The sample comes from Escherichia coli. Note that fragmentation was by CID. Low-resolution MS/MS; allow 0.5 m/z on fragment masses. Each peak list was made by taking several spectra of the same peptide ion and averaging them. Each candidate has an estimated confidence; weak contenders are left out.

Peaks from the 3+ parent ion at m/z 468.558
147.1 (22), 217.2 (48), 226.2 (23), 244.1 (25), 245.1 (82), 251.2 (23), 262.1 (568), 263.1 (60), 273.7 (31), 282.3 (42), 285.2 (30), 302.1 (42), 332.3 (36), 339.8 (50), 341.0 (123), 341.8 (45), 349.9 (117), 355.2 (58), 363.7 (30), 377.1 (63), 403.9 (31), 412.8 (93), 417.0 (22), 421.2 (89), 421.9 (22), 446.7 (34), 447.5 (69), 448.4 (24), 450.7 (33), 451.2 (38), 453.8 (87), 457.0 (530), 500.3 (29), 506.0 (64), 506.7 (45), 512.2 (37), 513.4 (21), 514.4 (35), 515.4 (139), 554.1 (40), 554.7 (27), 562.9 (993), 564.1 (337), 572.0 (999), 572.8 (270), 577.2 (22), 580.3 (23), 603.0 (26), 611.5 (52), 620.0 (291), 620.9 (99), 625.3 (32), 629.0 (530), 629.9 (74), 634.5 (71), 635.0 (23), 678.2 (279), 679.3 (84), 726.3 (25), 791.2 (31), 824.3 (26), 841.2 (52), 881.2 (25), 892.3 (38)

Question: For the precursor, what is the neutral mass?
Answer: Neutral mass = 3 × (m/z − 1.00728) = 1402.652 Da.

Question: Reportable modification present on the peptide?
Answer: None to report.

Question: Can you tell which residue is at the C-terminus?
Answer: The residue is lysine (K).

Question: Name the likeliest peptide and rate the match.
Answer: FNIHTLDWDDK, 0.99

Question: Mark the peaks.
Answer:
- y9(2+) or b9(2+), 572.0
- b9-H2O(2+) or y9-H2O(2+), 562.9
- y2 or b2, 262.1
- y10(2+), 629.0
- y5, 678.2
- y8(2+), 515.4
- b7(2+), 421.2
- y5 isotope, 679.3
- y2-NH3 or b2-NH3, 245.1
- y3, 377.1
- y7, 892.3
- b4, 512.2
- y7(2+), 446.7
- b6(2+), 363.7
- b6, 726.3
- y1, 147.1

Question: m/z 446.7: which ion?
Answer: The peak at m/z 446.7 is y7(2+): the last 7 residues (TLDWDDK), charge 2+.